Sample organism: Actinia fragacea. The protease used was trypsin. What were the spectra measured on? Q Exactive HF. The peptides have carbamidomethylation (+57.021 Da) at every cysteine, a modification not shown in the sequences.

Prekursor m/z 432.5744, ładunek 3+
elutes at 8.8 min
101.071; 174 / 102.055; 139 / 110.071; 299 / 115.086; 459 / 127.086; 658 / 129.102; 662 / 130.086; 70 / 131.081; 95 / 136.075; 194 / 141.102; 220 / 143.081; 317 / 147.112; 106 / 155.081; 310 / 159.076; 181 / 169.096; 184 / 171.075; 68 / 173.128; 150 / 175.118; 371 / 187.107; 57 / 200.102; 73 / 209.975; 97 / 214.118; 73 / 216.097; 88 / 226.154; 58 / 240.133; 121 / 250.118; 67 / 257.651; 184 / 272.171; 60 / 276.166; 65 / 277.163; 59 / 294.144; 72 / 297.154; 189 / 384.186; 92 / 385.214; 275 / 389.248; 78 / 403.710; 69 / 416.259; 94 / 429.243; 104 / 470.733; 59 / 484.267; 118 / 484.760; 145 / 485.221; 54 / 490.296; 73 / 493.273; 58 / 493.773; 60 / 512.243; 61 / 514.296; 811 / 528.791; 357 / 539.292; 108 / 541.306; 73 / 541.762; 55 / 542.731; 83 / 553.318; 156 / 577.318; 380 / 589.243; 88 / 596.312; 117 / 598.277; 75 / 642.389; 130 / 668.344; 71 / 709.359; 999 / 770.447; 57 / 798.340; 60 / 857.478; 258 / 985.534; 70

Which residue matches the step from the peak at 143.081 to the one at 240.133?
The step is 97.052; proline (P) has residue mass 97.053 and matches it.

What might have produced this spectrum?
AAPAQSQKPLER (99%)

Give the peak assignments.
y1 175.118 | y4 514.296 | y4^2+ 257.651 | y5 642.389 | y6 770.447 | y7 857.478 | y7^2+ 429.243 | y8 985.534 | y8^2+ 493.273 | y9^2+ 528.791 | y10^2+ 577.318 | y10^3+ 385.214 | b2 143.081 | b3 240.133 | y8-H2O^2+ 484.267 | y8-NH3^2+ 484.760 | a2 115.086 | internal PAQ 297.154 | internal PAQS 384.186 | internal PAQSQ 512.243 | immonium Q 101.071 | immonium E 102.055 | y8^2+ isotope 493.773